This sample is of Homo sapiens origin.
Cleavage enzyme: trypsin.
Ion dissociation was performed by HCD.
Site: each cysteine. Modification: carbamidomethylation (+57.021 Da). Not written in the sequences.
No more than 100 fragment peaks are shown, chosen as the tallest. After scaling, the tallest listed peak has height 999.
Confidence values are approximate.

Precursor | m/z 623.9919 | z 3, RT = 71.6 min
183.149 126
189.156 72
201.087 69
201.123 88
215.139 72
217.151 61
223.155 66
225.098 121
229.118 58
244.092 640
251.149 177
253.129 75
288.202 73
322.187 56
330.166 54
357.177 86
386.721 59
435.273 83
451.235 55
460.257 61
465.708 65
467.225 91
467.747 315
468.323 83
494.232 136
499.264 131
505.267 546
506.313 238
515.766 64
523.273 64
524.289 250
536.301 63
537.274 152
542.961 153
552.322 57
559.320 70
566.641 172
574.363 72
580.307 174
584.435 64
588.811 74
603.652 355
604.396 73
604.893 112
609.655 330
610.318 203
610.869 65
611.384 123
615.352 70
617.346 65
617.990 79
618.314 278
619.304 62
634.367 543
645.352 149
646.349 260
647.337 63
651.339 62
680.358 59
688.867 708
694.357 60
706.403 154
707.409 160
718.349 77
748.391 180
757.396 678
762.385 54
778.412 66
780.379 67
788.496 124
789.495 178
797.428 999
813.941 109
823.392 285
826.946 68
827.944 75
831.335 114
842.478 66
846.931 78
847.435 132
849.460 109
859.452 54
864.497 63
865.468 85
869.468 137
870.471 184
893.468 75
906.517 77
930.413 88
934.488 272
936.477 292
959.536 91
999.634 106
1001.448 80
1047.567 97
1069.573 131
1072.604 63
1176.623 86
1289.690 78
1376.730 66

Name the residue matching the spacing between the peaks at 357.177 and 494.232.
The residue matching the gap of 137.055 is histidine (H), residue mass 137.059.

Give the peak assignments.
288.20 [y2 +LR], 435.27 [y3 +F], 506.31 [y4 +A], 634.37 [y5 +Q], 797.43 [y6 +Y], 934.49 [y7 +H], 467.75 [y7²⁺], 1047.57 [y8 +L], 524.29 [y8²⁺], 1176.62 [y9 +E], 588.81 [y9²⁺], 1289.69 [y10 +L], 645.35 [y10²⁺], 1376.73 [y11 +S], 688.87 [y11²⁺], 757.40 [y12²⁺ +H], 505.27 [y12³⁺], 813.94 [y13²⁺ +L], 542.96 [y13³⁺], 849.46 [y14²⁺ +A], 566.64 [y14³⁺], 244.09 [b2 +(+43.01)-Q(+0.98)A], 357.18 [b3 +L], 494.23 [b4 +H], 694.36 [b6 +SL], 823.39 [b7 +E], 936.48 [b8 +L], 537.27 [b9²⁺ +H], 718.35 [b12²⁺ +YQA], 617.35 [y5-NH3], 680.36 [y11-NH3²⁺], 748.39 [y12-H2O²⁺], 617.99 [prec-H2O³⁺], 618.31 [prec-NH3³⁺], 201.12 [int(SL)], 223.16 [int(LH-CO)], 225.10 [int(HS)], 251.15 [int(LH)], 322.19 [int(ALH)], 330.17 [int(SLE)], 460.26 [int(QAFL)], 467.23 [int(HSLE)]

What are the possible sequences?
* (+43.01)-Q(+0.98)ALHSLELHYQAFLR, 0.99